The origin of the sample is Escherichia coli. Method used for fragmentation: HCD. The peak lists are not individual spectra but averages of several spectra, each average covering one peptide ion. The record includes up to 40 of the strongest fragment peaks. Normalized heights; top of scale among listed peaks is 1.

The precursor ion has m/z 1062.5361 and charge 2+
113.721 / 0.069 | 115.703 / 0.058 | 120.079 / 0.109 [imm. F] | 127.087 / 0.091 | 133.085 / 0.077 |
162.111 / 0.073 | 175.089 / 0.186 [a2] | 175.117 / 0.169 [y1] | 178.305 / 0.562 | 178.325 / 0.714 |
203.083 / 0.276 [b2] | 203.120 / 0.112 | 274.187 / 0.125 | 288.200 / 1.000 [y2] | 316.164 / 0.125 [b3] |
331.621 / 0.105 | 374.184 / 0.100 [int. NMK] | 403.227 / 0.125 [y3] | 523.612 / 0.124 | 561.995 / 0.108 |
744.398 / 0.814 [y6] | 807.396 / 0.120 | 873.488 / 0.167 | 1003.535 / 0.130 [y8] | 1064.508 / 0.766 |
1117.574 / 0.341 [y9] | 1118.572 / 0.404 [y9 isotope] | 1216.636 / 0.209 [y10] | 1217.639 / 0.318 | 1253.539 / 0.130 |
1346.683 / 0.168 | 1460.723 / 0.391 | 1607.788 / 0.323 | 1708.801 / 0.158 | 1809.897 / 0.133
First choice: AMLTTFNEVNMKPIMDLR
Probability: 0.99
Other candidates: n/a
Chemical formula: C92H154N24O27S3
Calculated monoisotopic mass: 2123.0577 Da
Share of listed intensity explained: 45%
Bond coverage: 9 of 17
Protein match: Dihydrolipoyllysine-residue succinyltransferase component of 2-oxoglutarate dehydrogenase complex (sucB, P0AFG6)
Position in protein: 200-217
Organism: Escherichia coli
Residues the ladder does not order: A1-M2, T4-E8, M11-K12, P13-M15